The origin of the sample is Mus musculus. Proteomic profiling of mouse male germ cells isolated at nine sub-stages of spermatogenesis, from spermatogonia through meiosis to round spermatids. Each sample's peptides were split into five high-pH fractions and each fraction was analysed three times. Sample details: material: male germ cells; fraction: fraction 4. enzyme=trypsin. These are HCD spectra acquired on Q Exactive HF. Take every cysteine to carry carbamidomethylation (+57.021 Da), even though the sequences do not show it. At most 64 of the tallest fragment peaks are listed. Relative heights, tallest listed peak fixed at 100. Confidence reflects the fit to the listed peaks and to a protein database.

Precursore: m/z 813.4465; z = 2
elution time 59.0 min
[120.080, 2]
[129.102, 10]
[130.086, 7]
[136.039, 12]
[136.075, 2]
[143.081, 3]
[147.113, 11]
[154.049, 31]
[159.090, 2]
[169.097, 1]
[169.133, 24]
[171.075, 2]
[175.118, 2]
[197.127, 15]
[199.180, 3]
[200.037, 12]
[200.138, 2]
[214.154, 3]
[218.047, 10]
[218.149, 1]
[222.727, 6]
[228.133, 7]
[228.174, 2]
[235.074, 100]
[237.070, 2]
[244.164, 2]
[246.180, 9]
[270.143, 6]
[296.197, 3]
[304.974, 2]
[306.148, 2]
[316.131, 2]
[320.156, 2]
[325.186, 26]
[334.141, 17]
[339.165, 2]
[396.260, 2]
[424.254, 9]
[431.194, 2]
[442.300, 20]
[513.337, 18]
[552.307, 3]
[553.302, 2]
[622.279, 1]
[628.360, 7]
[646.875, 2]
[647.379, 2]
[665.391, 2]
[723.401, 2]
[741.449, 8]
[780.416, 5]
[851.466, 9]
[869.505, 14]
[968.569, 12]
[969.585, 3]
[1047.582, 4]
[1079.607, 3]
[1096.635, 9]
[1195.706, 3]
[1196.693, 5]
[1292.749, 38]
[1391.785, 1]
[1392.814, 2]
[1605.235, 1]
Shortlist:
1) SM[+15.9949]VPVQVQLDAPVVK (confidence 0.99)
Formula: C72H124N18O22S; Calculated monoisotopic mass: 1624.8858 Da; Bond coverage: 12 of 14; From protein: Regulator of chromosome condensation (Rcc1, Q8VE37); Position in protein: 162-176; Organism: Mus musculus; Order taken from the database: S1-M2, P12-V13
Peak identities:
b2	235.074
y12	1292.749
int(PVQ)	325.186
int(VP-CO)	169.133
y4	442.300
y5	513.337
b3	334.141
int(VP)	197.127
y8	869.505
y9	968.569
y1	147.113
y1-H2O	129.102
y2	246.180
int(VPVQ)	424.254
y10	1096.635
y7	741.449
y6	628.360
int(VQ)	228.133
y1-NH3	130.086
b3-CH4SO	270.143
int(PVQVQ)	552.307
y11	1195.706
y10-NH3	1079.607
int(VPV)	296.197
b2-CH4SO	171.075
int(VQ-CO)	200.138
y12 2+ M+1	647.379
y12 2+	646.875
a3	306.148
b3-H2O	316.131
int(PVQVQL)	665.391
b4	431.194
int(AP)	169.097